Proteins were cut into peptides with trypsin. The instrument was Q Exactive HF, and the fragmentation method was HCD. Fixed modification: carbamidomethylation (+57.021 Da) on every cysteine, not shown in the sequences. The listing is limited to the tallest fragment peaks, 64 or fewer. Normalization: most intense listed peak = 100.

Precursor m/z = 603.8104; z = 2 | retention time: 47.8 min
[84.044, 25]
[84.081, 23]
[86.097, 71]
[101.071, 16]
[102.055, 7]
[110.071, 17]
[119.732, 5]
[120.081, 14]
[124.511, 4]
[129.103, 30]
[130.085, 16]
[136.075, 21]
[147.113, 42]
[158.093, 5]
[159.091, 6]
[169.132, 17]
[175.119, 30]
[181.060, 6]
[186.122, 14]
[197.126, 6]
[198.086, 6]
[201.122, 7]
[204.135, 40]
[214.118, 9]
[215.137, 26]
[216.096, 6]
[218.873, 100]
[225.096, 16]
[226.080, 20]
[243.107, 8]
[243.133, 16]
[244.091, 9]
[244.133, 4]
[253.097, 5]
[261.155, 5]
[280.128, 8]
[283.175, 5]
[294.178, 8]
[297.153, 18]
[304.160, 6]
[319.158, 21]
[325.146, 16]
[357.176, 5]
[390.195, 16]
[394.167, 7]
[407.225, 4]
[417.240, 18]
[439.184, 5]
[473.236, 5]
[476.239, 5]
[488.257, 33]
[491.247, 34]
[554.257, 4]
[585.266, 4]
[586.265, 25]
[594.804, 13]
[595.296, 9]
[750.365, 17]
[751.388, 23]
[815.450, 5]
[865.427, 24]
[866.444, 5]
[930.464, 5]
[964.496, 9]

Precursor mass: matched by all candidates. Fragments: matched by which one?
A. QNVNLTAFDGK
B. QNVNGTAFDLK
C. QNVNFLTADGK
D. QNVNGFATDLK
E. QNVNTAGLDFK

Option C. Matched b and y ions per candidate: 7 for A, 5 for B, 9 for C, 5 for D and 6 for E.

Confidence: 0.99
Assigned peaks:
  86.097 imm L/I
  147.113 y1+
  204.135 y2+
  491.247 y5+
  129.103 y1-H2O+
  215.137 int. LT
  84.044 imm Q-NH3
  586.265 b5-NH3+
  865.427 y8+
  84.081 imm K-NH3
  751.388 y7+
  319.158 y3+
  226.080 b2-NH3+
  130.085 y1-NH3+
  390.195 y4+
  101.071 a1+
  225.096 b2-H2O+
  325.146 b3-NH3+
  186.122 y2-H2O+
  120.081 imm F
  594.804 p-H2O++
  244.091 int. ADG
  595.296 p-NH3++
  964.496 y9+
  214.118 int. NV
  243.107 b2+
  197.126 int. LT-H2O
  439.184 b4-NH3+
  473.236 y5-H2O+
  585.266 b5-H2O+